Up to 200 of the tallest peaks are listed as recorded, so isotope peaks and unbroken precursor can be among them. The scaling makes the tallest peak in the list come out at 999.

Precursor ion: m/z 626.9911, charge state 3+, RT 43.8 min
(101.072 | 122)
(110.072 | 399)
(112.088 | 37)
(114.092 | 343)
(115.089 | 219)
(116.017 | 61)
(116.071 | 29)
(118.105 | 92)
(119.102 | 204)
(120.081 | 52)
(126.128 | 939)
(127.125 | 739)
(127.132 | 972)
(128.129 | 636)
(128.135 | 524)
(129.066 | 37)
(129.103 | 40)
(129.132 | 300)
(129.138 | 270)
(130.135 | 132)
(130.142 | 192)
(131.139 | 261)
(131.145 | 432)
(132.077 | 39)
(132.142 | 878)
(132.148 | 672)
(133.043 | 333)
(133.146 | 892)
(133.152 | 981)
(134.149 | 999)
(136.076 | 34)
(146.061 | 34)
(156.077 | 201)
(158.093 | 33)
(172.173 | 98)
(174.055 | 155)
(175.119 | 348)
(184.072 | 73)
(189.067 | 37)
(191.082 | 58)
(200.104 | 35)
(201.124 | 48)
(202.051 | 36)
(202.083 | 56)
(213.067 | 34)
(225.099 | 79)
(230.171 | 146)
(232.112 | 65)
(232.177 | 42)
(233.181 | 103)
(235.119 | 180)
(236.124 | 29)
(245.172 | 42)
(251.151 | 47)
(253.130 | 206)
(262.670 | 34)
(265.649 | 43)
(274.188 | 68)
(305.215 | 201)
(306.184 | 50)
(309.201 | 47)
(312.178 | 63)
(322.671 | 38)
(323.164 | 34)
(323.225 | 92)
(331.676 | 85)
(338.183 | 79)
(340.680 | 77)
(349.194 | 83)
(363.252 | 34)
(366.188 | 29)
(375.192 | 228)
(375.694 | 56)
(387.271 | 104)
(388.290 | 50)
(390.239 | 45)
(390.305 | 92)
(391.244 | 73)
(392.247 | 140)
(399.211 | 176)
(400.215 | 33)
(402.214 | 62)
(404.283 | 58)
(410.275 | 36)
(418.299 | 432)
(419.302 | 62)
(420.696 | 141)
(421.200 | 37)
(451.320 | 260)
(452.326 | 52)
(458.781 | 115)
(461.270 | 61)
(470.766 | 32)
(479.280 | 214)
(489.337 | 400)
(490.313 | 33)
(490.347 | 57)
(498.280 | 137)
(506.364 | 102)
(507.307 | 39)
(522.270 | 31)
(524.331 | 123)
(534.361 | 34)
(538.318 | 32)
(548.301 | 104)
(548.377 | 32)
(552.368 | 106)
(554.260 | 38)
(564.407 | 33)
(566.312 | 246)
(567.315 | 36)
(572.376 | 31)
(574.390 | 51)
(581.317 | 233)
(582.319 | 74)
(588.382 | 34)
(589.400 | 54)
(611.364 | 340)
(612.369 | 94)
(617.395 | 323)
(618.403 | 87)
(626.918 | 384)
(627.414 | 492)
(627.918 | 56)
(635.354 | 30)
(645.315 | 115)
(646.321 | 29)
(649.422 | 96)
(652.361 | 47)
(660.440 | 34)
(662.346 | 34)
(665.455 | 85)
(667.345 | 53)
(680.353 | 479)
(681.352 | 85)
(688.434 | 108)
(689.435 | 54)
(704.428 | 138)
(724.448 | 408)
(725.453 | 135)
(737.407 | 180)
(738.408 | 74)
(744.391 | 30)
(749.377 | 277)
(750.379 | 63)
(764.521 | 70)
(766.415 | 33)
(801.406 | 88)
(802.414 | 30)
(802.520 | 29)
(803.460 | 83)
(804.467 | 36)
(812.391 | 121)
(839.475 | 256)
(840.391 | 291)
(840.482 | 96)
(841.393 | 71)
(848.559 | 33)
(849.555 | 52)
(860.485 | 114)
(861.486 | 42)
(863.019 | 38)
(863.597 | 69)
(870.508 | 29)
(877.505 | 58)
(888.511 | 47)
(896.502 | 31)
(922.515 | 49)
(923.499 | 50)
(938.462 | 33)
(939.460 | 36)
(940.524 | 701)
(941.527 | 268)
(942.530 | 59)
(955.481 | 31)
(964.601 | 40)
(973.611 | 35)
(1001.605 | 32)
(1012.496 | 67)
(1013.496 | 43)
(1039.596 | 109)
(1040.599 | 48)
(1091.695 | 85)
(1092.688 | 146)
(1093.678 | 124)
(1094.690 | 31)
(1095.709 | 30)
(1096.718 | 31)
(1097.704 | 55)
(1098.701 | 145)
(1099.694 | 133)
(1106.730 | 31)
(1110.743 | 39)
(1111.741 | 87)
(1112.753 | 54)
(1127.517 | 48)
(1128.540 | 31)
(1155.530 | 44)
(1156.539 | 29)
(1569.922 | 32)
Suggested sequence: (tmtpro)-SSSNC(cam)VTDISHLVR
Conf.: fairly confident
Also possible: nothing close
Modifications: a TMTpro tag on the N-terminus and carbamidomethylation on C5
Chemical formula: C71[13C]7H132N22[15N]2O27S
Cleavages seen: 13 of 13
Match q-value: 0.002
Ion assignments:
- immonium H, 110.072
- immonium R-NH3, 112.088
- reporter, 126.128
- reporter, 127.125
- reporter, 127.132
- reporter, 128.129
- reporter, 128.135
- reporter, 129.132
- reporter, 129.138
- reporter, 130.135
- reporter, 130.142
- reporter, 131.139
- reporter, 131.145
- reporter, 132.142
- reporter, 132.148
- immonium C(cam), 133.043
- reporter, 133.146
- reporter, 133.152
- reporter, 134.149
- y1-NH3, 158.093
- y1, 175.119
- y4^2, 262.670
- y2, 274.188
- cleaved tag, 305.215
- y5^2, 306.184
- int ISH, 338.183
- y3, 387.271
- b1, 392.247
- b2-H2O, 461.270
- y8^2, 470.766
- b2, 479.280
- y4-NH3, 507.307
- y4, 524.331
- a3, 538.318
- b3-H2O, 548.301
- b3, 566.312
- b3+i, 567.315
- y5, 611.364
- y5+i, 612.369
- a4, 652.361
- b4-H2O, 662.346
- b4, 680.353
- b4+i, 681.352
- y6, 724.448
- y6+i, 725.453
- a5, 812.391
- y7, 839.475
- b5, 840.391
- y7+i, 840.482
- b5+i, 841.393
- y8-H2O, 922.515
- y8-NH3, 923.499
- b6, 939.460
- y8, 940.524
- y8+i, 941.527
- y8+2i, 942.530
- y9, 1039.596
- y9+i, 1040.599
- b8, 1155.530
- b8+i, 1156.539

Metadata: Sample organism: Homo sapiens. For digestion, trypsin was used. Fragmentation was carried out by HCD, with Q Exactive HF as the instrument.